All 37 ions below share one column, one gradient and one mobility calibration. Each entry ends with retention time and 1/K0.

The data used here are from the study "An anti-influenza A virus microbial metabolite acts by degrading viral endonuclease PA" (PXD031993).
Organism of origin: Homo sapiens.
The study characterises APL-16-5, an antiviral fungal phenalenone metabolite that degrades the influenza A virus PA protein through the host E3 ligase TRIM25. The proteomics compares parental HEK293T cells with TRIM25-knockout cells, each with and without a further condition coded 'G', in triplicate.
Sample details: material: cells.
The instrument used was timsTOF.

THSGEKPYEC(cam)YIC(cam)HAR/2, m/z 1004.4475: 16.9 min, 1/K0 1.122
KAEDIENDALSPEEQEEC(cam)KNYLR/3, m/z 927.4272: 36.2 min, 1/K0 1.017
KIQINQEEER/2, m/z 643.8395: 10.2 min, 1/K0 0.950
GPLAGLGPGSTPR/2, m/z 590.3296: 35.7 min, 1/K0 0.913
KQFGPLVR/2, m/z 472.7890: 21.1 min, 1/K0 0.821
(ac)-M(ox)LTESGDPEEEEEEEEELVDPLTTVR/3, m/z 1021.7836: 62.5 min, 1/K0 1.019
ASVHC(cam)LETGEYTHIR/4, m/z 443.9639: 25.0 min, 1/K0 0.783
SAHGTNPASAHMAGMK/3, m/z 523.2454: 8.7 min, 1/K0 0.873
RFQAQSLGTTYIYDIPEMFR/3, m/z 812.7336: 80.4 min, 1/K0 0.943
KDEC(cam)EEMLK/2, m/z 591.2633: 12.0 min, 1/K0 0.912
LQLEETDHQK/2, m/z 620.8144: 12.0 min, 1/K0 0.957
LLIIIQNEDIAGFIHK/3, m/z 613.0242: 77.9 min, 1/K0 0.908
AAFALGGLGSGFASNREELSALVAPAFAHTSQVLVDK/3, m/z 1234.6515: 83.6 min, 1/K0 1.326
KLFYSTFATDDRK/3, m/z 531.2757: 31.6 min, 1/K0 0.839
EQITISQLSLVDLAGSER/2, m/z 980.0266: 77.8 min, 1/K0 1.190
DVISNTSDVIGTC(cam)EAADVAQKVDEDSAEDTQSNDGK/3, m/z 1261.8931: 59.2 min, 1/K0 1.192
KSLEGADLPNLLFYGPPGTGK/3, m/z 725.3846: 72.6 min, 1/K0 0.900
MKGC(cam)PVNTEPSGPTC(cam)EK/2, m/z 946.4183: 13.0 min, 1/K0 1.122
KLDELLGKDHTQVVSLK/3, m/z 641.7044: 37.4 min, 1/K0 0.924
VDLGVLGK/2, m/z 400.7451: 41.6 min, 1/K0 0.761
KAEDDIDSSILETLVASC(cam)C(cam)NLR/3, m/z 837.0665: 80.1 min, 1/K0 0.950
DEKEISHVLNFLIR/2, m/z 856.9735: 74.5 min, 1/K0 1.150
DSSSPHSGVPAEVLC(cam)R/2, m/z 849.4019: 30.6 min, 1/K0 1.068
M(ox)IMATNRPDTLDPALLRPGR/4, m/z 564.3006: 46.3 min, 1/K0 0.890
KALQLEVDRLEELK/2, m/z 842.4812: 46.5 min, 1/K0 1.118
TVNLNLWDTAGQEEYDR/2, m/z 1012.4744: 63.4 min, 1/K0 1.174
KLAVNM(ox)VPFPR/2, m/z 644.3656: 39.9 min, 1/K0 0.953
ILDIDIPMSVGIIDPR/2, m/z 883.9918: 86.1 min, 1/K0 1.150
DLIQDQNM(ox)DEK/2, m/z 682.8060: 17.5 min, 1/K0 0.970
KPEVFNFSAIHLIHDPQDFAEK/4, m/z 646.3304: 64.4 min, 1/K0 0.896
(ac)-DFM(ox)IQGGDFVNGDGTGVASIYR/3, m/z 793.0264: 63.4 min, 1/K0 0.912
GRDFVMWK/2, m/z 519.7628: 36.7 min, 1/K0 0.858
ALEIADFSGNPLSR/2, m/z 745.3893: 65.0 min, 1/K0 1.022
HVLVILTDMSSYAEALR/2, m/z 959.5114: 80.1 min, 1/K0 1.212
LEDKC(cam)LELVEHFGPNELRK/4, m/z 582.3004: 51.7 min, 1/K0 0.842
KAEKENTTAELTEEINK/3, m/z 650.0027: 20.8 min, 1/K0 0.867
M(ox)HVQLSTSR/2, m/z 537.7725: 8.5 min, 1/K0 0.885